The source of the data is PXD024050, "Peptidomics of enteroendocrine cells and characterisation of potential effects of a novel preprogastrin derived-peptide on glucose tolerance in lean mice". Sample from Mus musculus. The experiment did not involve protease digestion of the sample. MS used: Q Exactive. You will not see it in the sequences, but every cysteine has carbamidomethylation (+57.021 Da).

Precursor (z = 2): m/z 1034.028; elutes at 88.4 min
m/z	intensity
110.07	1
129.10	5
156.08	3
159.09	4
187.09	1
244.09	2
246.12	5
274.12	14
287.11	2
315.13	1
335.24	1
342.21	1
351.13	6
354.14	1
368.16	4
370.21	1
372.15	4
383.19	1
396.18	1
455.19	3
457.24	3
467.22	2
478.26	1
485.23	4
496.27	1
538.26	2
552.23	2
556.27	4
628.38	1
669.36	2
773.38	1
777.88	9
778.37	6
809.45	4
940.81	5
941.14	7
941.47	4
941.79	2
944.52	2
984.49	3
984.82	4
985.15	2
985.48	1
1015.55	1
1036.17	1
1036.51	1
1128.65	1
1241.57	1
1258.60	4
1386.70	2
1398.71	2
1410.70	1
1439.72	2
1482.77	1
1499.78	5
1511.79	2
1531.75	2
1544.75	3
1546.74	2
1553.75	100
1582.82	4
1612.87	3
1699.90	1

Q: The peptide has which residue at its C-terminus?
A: Tyrosine, symbol Y.

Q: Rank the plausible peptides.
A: DAGAGIALNDNFVKLISWY (very high, 99%)

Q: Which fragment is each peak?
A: 368.16 y2; 455.19 y3; 809.45 y6; 1398.71 y11; 1511.79 y12; 1582.82 y13; 244.09 b3; 315.13 b4; 372.15 b5; 485.23 b6; 556.27 b7; 669.36 b8; 1258.60 b13; 1386.70 b14; 1499.78 b15; 1612.87 b16; 1699.90 b17; 354.14 b5-H2O; 467.22 b6-H2O; 538.26 b7-H2O; 1241.57 b13-NH3; 1482.77 b15-NH3; 457.24 a6; 159.09 W immonium

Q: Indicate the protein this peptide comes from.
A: Glyceraldehyde-3-phosphate dehydrogenase (Gapdh, P16858), residues 294 to 312 (shared; other genes: 3).

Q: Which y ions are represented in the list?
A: y2, y3, y6, y11, y12 and y13.

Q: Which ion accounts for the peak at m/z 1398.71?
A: The annotation at m/z 1398.71 is y11, which stands for the last 11 residues (NDNFVKLISWY), charge 1+.

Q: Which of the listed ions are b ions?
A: b3, b4, b5, b6, b7, b8, b13, b14, b15, b16 and b17.